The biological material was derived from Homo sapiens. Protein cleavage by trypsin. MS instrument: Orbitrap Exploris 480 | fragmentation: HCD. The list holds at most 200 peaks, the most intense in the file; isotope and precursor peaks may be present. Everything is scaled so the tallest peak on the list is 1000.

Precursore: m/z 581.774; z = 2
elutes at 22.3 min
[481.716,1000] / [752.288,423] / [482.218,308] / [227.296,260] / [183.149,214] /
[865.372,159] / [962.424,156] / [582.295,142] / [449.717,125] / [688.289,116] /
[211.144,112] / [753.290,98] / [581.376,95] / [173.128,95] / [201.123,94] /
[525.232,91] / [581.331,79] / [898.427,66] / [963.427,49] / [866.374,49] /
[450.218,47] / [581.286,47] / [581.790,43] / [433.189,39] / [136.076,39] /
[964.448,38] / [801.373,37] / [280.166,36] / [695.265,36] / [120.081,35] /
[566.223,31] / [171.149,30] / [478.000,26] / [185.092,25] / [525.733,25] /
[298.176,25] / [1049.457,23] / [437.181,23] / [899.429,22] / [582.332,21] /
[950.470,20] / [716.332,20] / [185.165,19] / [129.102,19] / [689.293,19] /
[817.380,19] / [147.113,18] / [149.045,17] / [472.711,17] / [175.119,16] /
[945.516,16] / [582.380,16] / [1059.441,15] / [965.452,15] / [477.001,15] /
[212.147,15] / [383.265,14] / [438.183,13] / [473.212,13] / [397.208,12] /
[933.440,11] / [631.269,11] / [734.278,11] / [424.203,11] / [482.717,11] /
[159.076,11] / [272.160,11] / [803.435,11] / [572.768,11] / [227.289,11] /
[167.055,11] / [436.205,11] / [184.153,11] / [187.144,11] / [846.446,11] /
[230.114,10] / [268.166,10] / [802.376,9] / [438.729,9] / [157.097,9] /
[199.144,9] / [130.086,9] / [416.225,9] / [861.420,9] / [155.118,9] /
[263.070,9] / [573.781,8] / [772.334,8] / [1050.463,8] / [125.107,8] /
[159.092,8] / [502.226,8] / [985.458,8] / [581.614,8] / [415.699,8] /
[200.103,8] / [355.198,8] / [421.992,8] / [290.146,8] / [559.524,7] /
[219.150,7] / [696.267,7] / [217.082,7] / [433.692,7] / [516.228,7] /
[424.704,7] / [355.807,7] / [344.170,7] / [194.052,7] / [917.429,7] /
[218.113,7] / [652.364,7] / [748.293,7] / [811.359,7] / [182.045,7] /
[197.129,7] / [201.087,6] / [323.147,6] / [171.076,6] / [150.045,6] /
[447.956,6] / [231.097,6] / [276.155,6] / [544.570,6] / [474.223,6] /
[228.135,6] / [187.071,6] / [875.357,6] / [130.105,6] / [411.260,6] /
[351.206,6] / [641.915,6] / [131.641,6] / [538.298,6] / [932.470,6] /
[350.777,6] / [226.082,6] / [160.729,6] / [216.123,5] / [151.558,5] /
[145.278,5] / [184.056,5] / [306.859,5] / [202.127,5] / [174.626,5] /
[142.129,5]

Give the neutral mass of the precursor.
1161.533 Da = 2 × (m/z − 1.00728).

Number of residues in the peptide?
Residue count: 10.

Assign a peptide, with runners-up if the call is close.
#1 LSPLGEEM[Oxidation]RD 99%

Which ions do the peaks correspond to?
290.146 y2+, 437.181 y3+, 566.223 y4+, 695.265 y5+, 752.288 y6+, 865.372 y7+, 433.189 y7++, 962.424 y8+, 481.716 y8++, 1049.457 y9+, 525.232 y9++, 201.123 b2+, 298.176 b3+, 411.260 b4+, 502.226 y4-CH4SO+, 631.269 y5-CH4SO+, 688.289 y6-CH4SO+, 734.278 y6-H2O+, 801.373 y7-CH4SO+, 898.427 y8-CH4SO+, 449.717 y8-CH4SO++, 472.711 y8-H2O++, 985.458 y9-CH4SO+, 516.228 y9-H2O++, 280.166 b3-H2O+, 173.128 a2+, 383.265 a4+, 572.768 precursor-H2O++, 157.097 internal-SP-CO, 159.076 internal-GE-CO, 183.149 internal-PL-CO, 185.092 internal-SP, 187.071 internal-GE, 211.144 internal-PL, 268.166 internal-PLG, 355.198 internal-SPLG, 397.208 internal-PLGE, 184.153 internal-PL-CO isotope, 202.127 b2+ isotope, 212.147 internal-PL isotope, 433.692 y7++ isotope, 438.183 y3+ isotope, 450.218 y8-CH4SO++ isotope, 473.212 y8-H2O++ isotope, 482.218 y8++ isotope, 482.717 y8++ 2nd isotope, 525.733 y9++ isotope, 689.293 y6-CH4SO+ isotope, 696.267 y5+ isotope, 753.290 y6+ isotope, 802.376 y7-CH4SO+ isotope, 866.374 y7+ isotope, 899.429 y8-CH4SO+ isotope, 963.427 y8+ isotope, 1050.463 y9+ isotope

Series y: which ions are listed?
y2, y3, y4, y5, y6, y7, y8 and y9.

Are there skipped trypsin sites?
Cleavage was missed after R9, for a total of 1.